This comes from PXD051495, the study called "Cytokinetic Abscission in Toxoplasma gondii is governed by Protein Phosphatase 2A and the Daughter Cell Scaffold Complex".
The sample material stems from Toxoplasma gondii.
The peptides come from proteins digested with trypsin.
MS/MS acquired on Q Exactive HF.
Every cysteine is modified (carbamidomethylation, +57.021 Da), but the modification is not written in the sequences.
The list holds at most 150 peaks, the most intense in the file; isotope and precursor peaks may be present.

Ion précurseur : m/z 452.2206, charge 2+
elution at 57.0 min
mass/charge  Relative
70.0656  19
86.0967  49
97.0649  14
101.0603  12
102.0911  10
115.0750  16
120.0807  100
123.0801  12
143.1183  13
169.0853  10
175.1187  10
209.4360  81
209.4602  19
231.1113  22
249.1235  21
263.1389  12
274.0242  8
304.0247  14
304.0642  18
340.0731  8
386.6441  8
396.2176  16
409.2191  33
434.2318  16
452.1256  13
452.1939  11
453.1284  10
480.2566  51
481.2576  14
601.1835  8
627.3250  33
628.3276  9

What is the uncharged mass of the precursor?
The value is 902.427 Da, the product of (m/z − 1.00728) and 2.

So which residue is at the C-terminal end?
R (arginine).

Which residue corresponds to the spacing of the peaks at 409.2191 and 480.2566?
The residue matching the gap of 71.0375 is alanine (A), residue mass 71.0371.

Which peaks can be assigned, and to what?
y1 +R 175.1187
y3 +SF 409.2191
y4 +A 480.2566
y5 +F 627.3250
a2 249.1235
imm(F) 120.0807
y4 13C 481.2576
y5 13C 628.3276

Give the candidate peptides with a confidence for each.
EFFASFR [98%]

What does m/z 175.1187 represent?
It is y1 at m/z 175.1187: the last residue (R), charge 1+.

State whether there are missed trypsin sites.
Zero.